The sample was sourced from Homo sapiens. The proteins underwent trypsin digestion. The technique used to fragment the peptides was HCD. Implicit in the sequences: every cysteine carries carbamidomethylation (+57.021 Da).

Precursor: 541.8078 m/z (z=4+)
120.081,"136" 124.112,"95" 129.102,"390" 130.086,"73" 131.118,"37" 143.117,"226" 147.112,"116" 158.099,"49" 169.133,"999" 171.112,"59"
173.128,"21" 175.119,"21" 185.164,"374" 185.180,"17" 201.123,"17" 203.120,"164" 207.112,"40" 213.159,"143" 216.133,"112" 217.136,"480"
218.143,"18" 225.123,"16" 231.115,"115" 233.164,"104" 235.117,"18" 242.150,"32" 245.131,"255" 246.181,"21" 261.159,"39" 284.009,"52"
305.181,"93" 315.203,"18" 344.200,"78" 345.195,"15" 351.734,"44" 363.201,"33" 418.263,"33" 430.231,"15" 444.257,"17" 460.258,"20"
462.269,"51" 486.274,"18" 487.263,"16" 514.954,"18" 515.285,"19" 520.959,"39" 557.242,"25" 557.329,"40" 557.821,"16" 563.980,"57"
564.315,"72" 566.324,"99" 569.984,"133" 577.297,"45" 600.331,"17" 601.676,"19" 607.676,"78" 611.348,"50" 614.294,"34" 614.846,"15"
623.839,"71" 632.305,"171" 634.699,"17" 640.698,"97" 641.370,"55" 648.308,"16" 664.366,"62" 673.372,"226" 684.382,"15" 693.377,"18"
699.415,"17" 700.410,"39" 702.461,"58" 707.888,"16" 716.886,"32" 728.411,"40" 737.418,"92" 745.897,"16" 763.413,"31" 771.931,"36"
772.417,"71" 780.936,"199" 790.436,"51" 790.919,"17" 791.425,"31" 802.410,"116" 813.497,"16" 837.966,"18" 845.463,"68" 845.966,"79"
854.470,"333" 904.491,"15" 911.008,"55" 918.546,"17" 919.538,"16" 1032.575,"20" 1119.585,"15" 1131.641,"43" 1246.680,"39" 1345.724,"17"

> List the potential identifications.
- LMVIFSKVDVNTDRKISAK - confident, 99%

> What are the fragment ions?
* 120.081 = imm(F)
* 129.102 = y1-18
* 130.086 = y1-17
* 147.112 = y1
* 185.164 = int. VI-28
* 201.123 = y2-17
* 203.120 = int. MV-28
* 213.159 = int. VI
* 216.133 = int. SK
* 217.136 = a2
* 231.115 = int. MV
* 233.164 = int. IF-28
* 245.131 = b2
* 261.159 = int. IF
* 305.181 = y3
* 315.203 = int. SKV
* 344.200 = b3
* 351.734 = y6^2
* 363.201 = int. FSK
* 418.263 = y4
* 430.231 = int. SKVD
* 462.269 = int. FSKV
* 520.959 = y14^3
* 557.821 = b10-18^2
* 566.324 = y10^2
* 569.984 = y15^3
* 607.676 = y16^3
* 614.846 = b11-18^2
* 623.839 = b11^2
* 640.698 = y17^3
* 664.366 = y12-18^2
* 673.372 = y12^2
* 684.382 = y18^3
* 702.461 = y6
* 728.411 = y13-18^2
* 737.418 = y13^2
* 771.931 = y14-18^2
* 772.417 = y14-17^2
* 780.936 = y14^2
* 845.463 = y15-18^2
* 845.966 = y15-17^2
* 854.470 = y15^2
* 911.008 = y16^2
* 918.546 = b8
* 1032.575 = y9
* 1131.641 = y10
* 1246.680 = b11
* 1345.724 = y12

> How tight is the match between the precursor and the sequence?
Against the calculated m/z of 541.8094, the error is -3.0 ppm.

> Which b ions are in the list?
b2, b3, b8 and b11.

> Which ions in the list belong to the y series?
y1, y3, y4, y6, y9, y10, y12, y13, y14, y15, y16, y17 and y18.

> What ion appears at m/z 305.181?
The signal at m/z 305.181 corresponds to y3, namely the last 3 residues (SAK), charge 1+.